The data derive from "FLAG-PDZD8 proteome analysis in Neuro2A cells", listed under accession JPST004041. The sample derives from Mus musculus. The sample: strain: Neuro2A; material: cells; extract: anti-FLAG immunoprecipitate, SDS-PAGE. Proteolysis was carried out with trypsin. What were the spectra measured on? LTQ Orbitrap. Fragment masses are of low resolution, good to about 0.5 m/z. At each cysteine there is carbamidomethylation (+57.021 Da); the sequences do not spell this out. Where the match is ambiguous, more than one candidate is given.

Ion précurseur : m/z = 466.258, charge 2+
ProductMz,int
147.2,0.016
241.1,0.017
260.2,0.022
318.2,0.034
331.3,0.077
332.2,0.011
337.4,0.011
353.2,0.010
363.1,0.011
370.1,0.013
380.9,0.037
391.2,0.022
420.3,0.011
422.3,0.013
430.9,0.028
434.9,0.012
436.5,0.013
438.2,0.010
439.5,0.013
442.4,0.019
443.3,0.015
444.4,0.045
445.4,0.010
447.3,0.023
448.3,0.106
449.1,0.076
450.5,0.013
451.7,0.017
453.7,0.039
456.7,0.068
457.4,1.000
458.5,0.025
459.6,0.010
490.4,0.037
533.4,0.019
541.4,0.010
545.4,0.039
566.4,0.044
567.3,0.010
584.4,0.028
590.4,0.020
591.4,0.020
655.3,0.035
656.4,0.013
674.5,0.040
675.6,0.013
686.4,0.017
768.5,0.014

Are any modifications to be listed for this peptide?
No reportable modification.

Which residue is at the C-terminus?
K = lysine.

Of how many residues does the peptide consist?
Length: 8 residues.

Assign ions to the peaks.
260.2 [y2 +LK], 331.3 [y3 +A], 444.4 [y4 +L], 545.4 [y5 +T], 674.5 [y6 +E], 584.4 [b5-NH3], 655.3 [b6-NH3], 457.4 [precursor-H2O^2+], 445.4 [y4 M+1], 675.6 [y6 M+1]

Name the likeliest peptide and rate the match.
QEETLALK
P(correct): 99%

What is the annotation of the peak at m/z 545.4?
The signal at m/z 545.4 corresponds to y5, namely the last 5 residues (TLALK), charge 1+.

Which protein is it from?
Putative ATP-dependent RNA helicase DHX57 (Dhx57, Q6P5D3), residues 249 to 256.

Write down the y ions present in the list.
y2, y3, y4, y5 and y6.

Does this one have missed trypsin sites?
No.